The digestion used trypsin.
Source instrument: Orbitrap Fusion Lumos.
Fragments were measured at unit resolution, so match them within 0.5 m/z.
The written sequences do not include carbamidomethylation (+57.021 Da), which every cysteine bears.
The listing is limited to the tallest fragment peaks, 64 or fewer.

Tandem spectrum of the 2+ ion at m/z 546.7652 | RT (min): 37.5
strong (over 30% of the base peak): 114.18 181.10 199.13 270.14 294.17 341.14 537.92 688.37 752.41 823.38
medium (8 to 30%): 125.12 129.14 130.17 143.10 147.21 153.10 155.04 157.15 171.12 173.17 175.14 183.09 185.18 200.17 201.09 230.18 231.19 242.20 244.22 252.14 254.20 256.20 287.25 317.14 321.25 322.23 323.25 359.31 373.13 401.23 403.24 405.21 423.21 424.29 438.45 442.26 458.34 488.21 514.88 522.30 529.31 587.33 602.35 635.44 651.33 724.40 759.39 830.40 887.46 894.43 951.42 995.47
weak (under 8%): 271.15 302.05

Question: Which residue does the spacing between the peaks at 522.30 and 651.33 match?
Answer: The spacing of 129.03 matches glutamate (E), whose residue mass is 129.04.

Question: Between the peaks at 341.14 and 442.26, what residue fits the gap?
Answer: The gap amounts to 101.12; the matching residue is threonine (T) at residue mass 101.05.

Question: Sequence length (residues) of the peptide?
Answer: A total of 10 residues.

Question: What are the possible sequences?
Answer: [Acetyl]-VGAATEVEM[Oxidation]K, 0.85

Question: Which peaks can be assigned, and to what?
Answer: y_1 = 147.21; y_2 = 294.17; y_3 = 423.21; y_4 = 522.30; y_5 = 651.33; y_6 = 752.41; y_7 = 823.38; y_8 = 894.43; y_9 = 951.42; b_2 = 199.13; b_3 = 270.14; b_4 = 341.14; b_5 = 442.26; y_1-H2O = 129.14; y_3-H2O = 405.21; b_2-H2O = 181.10; b_3-H2O = 252.14; a_1 = 114.18; a_2 = 171.12; a_3 = 242.20; precursor-H2O++ = 537.92

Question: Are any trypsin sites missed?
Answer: Zero.

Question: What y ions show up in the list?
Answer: y1, y2, y3, y4, y5, y6, y7, y8 and y9.